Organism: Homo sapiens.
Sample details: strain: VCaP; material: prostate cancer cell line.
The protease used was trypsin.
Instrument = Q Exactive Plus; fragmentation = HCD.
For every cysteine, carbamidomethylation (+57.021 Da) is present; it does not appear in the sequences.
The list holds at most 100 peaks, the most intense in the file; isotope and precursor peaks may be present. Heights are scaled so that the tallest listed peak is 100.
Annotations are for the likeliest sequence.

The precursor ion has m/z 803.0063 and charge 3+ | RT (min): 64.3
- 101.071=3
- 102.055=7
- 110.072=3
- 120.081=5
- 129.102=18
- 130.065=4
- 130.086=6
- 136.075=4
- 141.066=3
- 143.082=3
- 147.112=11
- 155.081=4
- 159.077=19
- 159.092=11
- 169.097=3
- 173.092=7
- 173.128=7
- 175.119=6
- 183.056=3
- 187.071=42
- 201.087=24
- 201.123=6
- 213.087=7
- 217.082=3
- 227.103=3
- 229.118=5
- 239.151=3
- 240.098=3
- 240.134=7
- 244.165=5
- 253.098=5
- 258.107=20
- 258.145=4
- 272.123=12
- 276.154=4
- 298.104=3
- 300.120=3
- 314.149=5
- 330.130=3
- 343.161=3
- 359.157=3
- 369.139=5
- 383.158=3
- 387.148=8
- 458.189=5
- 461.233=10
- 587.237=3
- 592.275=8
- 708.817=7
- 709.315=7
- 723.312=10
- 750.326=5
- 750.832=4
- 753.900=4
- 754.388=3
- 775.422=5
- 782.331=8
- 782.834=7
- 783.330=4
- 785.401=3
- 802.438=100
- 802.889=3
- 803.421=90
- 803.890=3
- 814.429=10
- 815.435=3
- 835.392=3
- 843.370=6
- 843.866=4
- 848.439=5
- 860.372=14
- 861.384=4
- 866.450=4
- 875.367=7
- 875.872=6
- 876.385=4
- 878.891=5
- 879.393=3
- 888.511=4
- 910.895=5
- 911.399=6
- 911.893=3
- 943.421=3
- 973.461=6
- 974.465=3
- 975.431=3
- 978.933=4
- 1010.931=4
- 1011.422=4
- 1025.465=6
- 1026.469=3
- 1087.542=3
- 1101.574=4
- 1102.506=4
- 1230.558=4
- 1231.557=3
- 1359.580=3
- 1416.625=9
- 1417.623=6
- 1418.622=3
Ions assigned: y1 +K 147.112 | y2 +E 276.154 | y4 +GQ 461.233 | y5 +M 592.275 | y6 +M 723.312 | y7 +H 860.372 | y8 +L 973.461 | y9 +E 1102.506 | y10 +Q 1230.558 | y11 +E 1359.580 | y12 +G 1416.625 | y12++ 708.817 | y13++ +M(ox) 782.331 | y14++ +W 875.367 | y15++ +A 910.895 | y16++ +E 975.431 | y17++ +A 1010.931 | b2 +DA 187.071 | b3 +A 258.107 | b4 +E 387.148 | b5 +A 458.189 | b6 +E 587.237 | y1-H2O 129.102 | y1-NH3 130.086 | y2-H2O 258.145 | y2-NH3++ 130.065 | y14-CH4SO++ 843.370 | y15-CH4SO++ 878.891 | y17-CH4SO++ 978.933 | b3-H2O 240.098 | b4-H2O 369.139 | a2 159.077 | a4 359.157 | AA internal 143.082 | AE-CO internal 173.092 | AE internal 201.087 | AAE internal 272.123 | EAE internal 330.130 | AAEA internal 343.161 | imm. Q 101.071 | imm. E 102.055 | imm. H 110.072 | imm. W 159.092 | y12++ iso1 709.315 | y13++ iso1 782.834 | y13++ iso2 783.330 | y14-CH4SO++ iso1 843.866 | y14++ iso1 875.872 | y15-CH4SO++ iso1 879.393 | y15++ iso1 911.399 | y15++ iso2 911.893 | y8 iso1 974.465 | y10 iso1 1231.557 | y12 iso1 1417.623 | y12 iso2 1418.622
Suggested sequence: DAAEAEAWM(ox)GEQELHMMGQEK
Reliability: almost certain, 99%
Mods: oxidation on M9
Calculated monoisotopic mass: 2405.9926 Da
Intensity explained: 52%
Bond coverage: 18 of 20
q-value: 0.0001
Stretches of unproven order: D1-A2, G18-Q19